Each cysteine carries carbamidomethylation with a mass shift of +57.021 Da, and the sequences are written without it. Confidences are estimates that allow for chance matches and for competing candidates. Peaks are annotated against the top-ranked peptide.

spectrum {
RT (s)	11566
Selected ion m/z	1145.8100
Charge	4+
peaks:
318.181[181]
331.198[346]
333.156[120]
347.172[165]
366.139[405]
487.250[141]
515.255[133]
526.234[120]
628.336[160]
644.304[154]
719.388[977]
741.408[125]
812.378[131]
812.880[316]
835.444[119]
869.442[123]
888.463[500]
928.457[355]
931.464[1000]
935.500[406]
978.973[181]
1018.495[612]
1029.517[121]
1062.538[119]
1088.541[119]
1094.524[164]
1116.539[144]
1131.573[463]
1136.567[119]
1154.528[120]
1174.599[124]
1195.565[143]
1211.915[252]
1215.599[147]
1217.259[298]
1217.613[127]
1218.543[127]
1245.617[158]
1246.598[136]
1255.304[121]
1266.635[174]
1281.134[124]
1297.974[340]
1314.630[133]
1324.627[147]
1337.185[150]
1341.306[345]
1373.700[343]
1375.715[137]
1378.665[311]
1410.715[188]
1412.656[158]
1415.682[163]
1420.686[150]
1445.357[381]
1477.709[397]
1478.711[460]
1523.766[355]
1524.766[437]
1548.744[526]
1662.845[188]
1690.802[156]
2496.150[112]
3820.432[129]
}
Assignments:
* 719.388 = y6
* 1018.495 = y9 +SPD
* 1131.573 = y10 +L
* 1245.617 = y11 +N
* 1373.700 = y12 +K
* 978.973 = y17 2+
* 1378.665 = y35 3+
* 318.181 = b3 +VFA
* 931.464 = b8
* 1246.598 = b21 2+
* 347.172 = int(FAQ)
Peptide call: VFAQNEEIQEMAQNKFIMLNLMHETTDKNLSPDGQYVPR at M+1
Match confidence: 60%
Other contenders: VFAQN(deam)EEIQEMAQNKFIMLNLMHETTDKNLSPDGQYVPR, 5%; VFAQNEEIQEMAQN(deam)KFIMLNLMHETTDKNLSPDGQYVPR, 5%; VFAQNEEIQEMAQNKFIMLN(deam)LMHETTDKNLSPDGQYVPR, 5%; none of these, 25%
Neutral mass: 4579.211 Da (M+1 peak)

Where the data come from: The specimen is from Homo sapiens. Experimental condition: material: colon mucosa biopsy (sigmoid); clinical group: ulcerative colitis (non-inflamed tissue); method: nanoLC C18, Q Exactive Plus, positive DDA, label-free. The protease here was trypsin. Peptides were fragmented with HCD.